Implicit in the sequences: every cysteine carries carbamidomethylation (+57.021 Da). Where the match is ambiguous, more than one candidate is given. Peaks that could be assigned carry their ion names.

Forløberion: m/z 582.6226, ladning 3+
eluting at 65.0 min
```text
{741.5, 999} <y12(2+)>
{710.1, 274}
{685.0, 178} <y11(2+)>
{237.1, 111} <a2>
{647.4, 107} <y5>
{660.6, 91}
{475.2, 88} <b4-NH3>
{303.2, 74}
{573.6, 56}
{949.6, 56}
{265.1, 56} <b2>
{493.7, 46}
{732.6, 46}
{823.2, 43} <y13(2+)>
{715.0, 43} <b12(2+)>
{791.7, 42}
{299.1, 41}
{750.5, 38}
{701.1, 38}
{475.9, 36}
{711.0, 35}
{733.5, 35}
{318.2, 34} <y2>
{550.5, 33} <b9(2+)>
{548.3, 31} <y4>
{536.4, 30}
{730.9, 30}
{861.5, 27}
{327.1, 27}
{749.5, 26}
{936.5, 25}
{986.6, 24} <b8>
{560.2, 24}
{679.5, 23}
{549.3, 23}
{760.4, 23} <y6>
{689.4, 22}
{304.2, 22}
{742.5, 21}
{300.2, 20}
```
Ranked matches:
- TYINK[+8.0142]DQDIVDDYK[+8.0142] (prob. 0.99)
Modifications: a heavy SILAC label on K5 and a heavy SILAC label on K14
Molecular formula: C64[13C]12H116N14[15N]4O28
Calculated mass: 1744.8490 Da
Intensity explained: 59%
Backbone bonds with an ion: 7 of 13
From protein: GTP cyclohydrolase FolE2 (folE2, A6QEL9)
Taxon: Staphylococcus aureus
Measured neutral mass: 1744.846 Da

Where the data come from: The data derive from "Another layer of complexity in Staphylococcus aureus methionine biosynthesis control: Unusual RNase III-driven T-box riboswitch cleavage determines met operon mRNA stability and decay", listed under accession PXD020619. The sample was sourced from Staphylococcus aureus subsp. aureus str. Newman. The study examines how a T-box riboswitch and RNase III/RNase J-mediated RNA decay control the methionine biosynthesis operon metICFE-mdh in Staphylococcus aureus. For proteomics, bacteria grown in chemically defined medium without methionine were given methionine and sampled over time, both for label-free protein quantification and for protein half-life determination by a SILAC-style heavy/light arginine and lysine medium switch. The peptides come from proteins digested with trypsin. Peptides were fragmented with CID. Fragments were measured at unit resolution, so match them within 0.5 m/z.